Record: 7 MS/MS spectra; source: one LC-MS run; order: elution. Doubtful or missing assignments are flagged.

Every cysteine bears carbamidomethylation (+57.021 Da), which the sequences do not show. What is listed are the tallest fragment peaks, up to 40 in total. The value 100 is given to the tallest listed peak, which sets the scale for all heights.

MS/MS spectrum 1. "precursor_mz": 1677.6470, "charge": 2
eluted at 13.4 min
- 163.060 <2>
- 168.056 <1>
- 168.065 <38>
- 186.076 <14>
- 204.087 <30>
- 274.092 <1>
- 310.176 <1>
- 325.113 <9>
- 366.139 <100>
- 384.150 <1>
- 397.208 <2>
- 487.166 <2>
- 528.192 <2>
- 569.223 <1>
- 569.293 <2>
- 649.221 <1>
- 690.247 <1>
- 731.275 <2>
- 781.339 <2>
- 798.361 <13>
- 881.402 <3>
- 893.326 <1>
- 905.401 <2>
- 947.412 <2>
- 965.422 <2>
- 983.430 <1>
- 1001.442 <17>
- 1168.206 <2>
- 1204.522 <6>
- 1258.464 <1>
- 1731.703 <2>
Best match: N[Glycan:HexNAc7Hex7]DTASYK - 90%
Modifications: an N-glycan of composition HexNAc7Hex7 on N1
Stretches of unproven order: N1-D2, T3-A4, Y6-K7
Marked peaks:
y2	310.18
y3	397.21
y5	569.29
b4-H2O	384.15
HexNAc-2H2O oxonium	168.07
HexNAc-H2O oxonium	186.08
HexNAc oxonium	204.09
HexHexNAc oxonium	366.14
Hex2HexNAc oxonium	528.19
Y0	798.36
Y1	1001.44
Y2	1204.52

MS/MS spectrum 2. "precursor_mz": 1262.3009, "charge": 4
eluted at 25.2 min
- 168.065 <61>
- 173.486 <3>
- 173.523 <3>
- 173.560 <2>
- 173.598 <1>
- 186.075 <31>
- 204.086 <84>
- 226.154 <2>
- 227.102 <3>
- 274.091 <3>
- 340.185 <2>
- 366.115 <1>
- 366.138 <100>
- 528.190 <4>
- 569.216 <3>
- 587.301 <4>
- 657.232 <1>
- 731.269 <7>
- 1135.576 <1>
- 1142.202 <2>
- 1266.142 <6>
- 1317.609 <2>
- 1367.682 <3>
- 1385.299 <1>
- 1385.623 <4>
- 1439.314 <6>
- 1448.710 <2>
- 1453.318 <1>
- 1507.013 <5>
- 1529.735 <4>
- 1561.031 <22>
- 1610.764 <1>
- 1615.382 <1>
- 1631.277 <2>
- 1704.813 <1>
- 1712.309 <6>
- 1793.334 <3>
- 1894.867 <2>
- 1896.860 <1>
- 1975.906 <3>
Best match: unidentified

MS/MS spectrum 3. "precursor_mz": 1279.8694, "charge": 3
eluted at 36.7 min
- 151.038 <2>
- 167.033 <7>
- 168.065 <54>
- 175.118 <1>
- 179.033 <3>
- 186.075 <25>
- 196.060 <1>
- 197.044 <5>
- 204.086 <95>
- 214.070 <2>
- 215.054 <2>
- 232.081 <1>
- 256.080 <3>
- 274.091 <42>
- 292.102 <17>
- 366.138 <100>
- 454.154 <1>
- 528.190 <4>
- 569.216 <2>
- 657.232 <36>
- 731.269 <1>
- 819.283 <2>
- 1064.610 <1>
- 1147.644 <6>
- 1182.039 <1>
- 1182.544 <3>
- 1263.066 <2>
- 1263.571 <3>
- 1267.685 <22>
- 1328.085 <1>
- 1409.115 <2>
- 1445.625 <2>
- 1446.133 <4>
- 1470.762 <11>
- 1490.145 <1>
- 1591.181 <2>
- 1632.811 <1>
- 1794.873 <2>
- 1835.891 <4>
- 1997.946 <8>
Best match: unknown

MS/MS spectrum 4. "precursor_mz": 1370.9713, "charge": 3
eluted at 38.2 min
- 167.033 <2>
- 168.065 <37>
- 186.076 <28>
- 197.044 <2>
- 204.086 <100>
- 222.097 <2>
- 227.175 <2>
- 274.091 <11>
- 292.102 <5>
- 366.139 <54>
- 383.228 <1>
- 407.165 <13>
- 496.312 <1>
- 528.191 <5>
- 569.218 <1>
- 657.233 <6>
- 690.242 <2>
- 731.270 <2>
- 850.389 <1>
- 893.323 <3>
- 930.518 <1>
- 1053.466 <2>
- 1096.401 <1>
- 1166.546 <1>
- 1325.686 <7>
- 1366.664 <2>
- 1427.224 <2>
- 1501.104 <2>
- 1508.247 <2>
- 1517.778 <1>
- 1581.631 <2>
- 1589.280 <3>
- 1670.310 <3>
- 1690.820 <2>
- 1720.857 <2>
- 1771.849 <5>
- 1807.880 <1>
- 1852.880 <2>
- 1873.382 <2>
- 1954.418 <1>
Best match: unidentified

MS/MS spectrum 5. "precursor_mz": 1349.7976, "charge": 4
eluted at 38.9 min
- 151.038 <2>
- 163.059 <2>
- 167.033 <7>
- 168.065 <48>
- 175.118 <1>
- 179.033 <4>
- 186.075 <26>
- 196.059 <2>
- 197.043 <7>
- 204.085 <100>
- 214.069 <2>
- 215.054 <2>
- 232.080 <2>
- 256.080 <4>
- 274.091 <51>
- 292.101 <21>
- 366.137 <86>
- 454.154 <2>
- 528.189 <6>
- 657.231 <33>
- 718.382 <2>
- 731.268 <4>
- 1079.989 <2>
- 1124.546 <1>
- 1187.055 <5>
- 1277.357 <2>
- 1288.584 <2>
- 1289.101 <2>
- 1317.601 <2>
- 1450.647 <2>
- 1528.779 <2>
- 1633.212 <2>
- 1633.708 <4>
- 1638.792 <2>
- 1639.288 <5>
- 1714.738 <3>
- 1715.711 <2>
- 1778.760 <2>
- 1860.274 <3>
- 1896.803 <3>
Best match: not identified

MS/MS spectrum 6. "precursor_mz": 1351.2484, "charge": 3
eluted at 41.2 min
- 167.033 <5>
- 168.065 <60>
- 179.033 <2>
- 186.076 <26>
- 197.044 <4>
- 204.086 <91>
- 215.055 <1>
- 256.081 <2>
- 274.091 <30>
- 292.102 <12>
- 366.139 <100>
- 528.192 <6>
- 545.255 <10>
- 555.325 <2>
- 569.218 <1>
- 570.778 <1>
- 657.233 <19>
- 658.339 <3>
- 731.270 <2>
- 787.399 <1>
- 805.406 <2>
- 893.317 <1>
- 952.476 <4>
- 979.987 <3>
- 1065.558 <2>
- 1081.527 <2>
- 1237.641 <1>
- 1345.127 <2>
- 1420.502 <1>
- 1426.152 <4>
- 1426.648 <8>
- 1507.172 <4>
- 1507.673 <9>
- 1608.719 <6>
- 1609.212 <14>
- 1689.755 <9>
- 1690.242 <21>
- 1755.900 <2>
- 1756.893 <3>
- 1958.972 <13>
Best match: YLGNATAIFFLPDEGK plus an N-glycan near 2296 Da; its composition is open - 90%
Marked peaks:
y5	545.26
y6	658.34
y7	805.41
y8	952.48
y9	1065.56
y11	1237.64
b8-NH3	787.40
b10-NH3	1081.53
HexNAc-2H2O oxonium	168.07
HexNAc-H2O oxonium	186.08
HexNAc oxonium	204.09
HexHexNAc oxonium	366.14
Hex2HexNAc oxonium	528.19
Y1²⁺	979.99
Y0	1755.90
Y1	1958.97
Y0 13C	1756.89

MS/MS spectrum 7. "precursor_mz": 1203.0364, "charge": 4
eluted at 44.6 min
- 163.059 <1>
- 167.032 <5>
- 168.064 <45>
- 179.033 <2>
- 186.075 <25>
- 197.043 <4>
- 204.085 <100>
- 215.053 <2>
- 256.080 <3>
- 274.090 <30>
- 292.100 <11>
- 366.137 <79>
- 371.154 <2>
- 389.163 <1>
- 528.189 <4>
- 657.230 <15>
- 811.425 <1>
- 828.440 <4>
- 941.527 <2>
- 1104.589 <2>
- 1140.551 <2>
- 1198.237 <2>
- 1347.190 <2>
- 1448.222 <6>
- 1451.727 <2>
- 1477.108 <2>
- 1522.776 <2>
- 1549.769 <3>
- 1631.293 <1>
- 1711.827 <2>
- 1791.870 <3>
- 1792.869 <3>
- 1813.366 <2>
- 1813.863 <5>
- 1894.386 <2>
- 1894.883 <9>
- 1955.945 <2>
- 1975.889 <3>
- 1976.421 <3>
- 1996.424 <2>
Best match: unassigned

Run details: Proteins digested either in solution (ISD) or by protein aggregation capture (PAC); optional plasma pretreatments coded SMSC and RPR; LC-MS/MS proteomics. Digest: trypsin. MS2 fragmentation method: HCD.